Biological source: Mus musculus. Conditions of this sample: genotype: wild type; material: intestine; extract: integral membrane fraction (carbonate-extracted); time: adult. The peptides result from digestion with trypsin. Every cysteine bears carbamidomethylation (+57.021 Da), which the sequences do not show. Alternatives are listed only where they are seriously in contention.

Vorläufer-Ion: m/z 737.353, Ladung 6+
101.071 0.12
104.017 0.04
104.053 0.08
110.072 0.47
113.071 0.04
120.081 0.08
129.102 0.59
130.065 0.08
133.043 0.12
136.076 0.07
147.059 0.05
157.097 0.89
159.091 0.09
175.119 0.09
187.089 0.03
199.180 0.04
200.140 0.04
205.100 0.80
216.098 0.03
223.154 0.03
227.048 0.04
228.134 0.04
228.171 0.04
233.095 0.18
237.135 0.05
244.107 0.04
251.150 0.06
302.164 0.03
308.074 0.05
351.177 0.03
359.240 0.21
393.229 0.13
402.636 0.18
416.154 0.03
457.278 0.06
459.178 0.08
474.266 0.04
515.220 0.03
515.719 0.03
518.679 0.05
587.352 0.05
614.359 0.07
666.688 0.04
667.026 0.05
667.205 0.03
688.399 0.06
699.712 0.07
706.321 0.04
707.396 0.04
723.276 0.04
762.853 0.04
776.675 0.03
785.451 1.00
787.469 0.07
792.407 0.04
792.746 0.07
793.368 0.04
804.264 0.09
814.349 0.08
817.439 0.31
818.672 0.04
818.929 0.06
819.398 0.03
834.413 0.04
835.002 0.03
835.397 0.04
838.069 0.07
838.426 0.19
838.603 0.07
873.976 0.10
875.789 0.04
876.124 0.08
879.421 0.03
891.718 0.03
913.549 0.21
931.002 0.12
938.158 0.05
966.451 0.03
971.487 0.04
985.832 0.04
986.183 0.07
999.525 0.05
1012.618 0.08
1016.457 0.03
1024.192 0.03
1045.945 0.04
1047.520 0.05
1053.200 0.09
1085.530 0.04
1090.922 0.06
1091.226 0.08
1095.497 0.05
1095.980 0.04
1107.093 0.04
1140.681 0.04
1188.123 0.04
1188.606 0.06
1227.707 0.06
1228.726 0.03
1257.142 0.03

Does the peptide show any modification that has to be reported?
Modified: yes (oxidation on M4).

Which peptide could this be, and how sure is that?
TMCM[Oxidation]ETEHILSDGSSVLHYDVHNLYGWSQVKPTLDALR (prob. 95%)

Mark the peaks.
ion	m/z
y7	785.451
a2	205.100
imm(H)	110.072
y14++	817.439
y8	913.549
y3	359.240
b2	233.095
y7++	393.229
imm(C(cam))	133.043
y16++	931.002
imm(Q)	101.071
y15++	873.976
y28+++	1053.200
imm(W)	159.091
y1	175.119
y9	1012.618
imm(M)	104.053
y22+++ isotope	876.124
y11++	614.359
y20+++ isotope	792.746
imm(Y)	136.076
y18+++	699.712
y6	688.399
y8++	457.278
internal HI	251.150
y11	1227.707
internal VH	237.135
y17++	999.525
y17+++ isotope	667.026
y5	587.352
internal CM[Oxidation]	308.074
b8++	518.679
internal NL-CO	200.140
internal VK	228.171
y10	1140.681
y20+++	792.407
y12++	707.396
internal GW	244.107
y4	474.266
y20++	1188.123
internal NL	228.134
y17+++	666.688
y26+++	985.832
y22+++	875.789
internal VHN	351.177
y27+++	1024.192
internal SQ	216.098
internal HYD	416.154
b23+++	891.718
internal HI-CO	223.154

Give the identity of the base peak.
The ion y7 gives the peak at m/z 785.451; it corresponds to the last 7 residues (PTLDALR), charge 1+.

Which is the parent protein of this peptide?
Sucrase-isomaltase, intestinal (Sis, F8VQM5), residues 1426 to 1463.